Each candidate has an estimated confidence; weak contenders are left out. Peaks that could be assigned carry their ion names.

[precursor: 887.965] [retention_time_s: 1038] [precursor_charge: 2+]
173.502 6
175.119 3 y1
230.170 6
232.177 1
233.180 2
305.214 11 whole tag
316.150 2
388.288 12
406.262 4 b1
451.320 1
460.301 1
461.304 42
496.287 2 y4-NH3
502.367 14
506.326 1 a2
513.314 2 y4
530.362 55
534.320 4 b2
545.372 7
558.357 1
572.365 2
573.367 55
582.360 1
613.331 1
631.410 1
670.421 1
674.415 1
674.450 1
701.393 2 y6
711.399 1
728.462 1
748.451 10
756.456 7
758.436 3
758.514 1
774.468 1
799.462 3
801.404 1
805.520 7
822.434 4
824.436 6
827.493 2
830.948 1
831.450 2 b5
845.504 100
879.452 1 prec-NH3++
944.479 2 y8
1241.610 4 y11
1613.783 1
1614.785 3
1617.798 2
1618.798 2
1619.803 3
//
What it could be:
1) [TMTpro]-TQPAENESTPIQR (prob. 90%)
PTMs: a TMTpro tag on the N-terminus
Elemental formula: C68[13C]7H124N20[15N]2O27
Theoretical neutral mass: 1773.9182 Da
Explained intensity: 9%
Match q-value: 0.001
Observed mass: 1773.915 Da

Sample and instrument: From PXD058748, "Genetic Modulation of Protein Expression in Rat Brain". Source species: Rattus norvegicus. Experimental condition: material: whole brain. Cleaved with trypsin. The instrument was Orbitrap Fusion, and the fragmentation method was HCD.